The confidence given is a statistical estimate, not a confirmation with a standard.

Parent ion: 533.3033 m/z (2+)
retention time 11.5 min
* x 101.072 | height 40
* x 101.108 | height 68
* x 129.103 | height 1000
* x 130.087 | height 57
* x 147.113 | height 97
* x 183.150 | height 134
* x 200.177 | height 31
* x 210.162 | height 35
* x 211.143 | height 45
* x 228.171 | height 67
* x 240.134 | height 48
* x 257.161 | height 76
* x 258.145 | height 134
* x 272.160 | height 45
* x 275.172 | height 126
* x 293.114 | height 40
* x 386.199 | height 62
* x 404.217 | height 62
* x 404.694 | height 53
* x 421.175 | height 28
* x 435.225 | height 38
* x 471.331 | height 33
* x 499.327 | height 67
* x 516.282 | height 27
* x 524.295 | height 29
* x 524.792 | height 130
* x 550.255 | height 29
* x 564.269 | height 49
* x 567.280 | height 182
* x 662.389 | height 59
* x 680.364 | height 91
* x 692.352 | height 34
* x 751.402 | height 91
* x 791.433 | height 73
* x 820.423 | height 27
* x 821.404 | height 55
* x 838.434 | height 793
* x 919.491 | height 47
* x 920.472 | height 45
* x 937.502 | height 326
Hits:
#1 KVSAIYEQK 0.99
Mods: none
Error: +5.1 ppm
Explained intensity: 91%
Cleavages seen: 8 of 8
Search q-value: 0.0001
Source protein: Uncharacterized protein (SAMN02745219_03191, A0A1M6LMI8)
Residues the ladder does not order: none
Fragment matches: 101.07 [Q immonium], 101.11 [a1], 129.10 [y1-H2O], 130.09 [y1-NH3], 147.11 [y1], 200.18 [a2], 210.16 [b2-H2O], 211.14 [b2-NH3], 228.17 [b2], 257.16 [y2-H2O], 258.15 [y2-NH3], 272.16 [internal-SAI], 275.17 [y2], 293.11 [internal-YE], 404.22 [y3], 421.18 [internal-YEQ], 435.23 [internal-SAIY], 471.33 [a5], 499.33 [b5], 524.30 [precursor-H2O++], 524.79 [precursor-NH3++], 550.26 [y4-NH3], 567.28 [y4], 662.39 [b6], 680.36 [y5], 751.40 [y6], 791.43 [b7], 820.42 [y7-H2O], 821.40 [y7-NH3], 838.43 [y7], 919.49 [b8], 920.47 [y8-NH3], 937.50 [y8]

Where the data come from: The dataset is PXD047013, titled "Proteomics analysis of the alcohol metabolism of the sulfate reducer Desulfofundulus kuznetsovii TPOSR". The biological source of the sample is Desulfofundulus sp. TPOSR. Sample details: strain: TPOSR (DSM 110707); genome: GCF_011393055.1; material: cells; treatment: lactate (20 mM) as electron donor; time: mid-exponential phase. Proteolysis was carried out with trypsin. The spectra come from Orbitrap Exploris 480, and fragmentation was by HCD.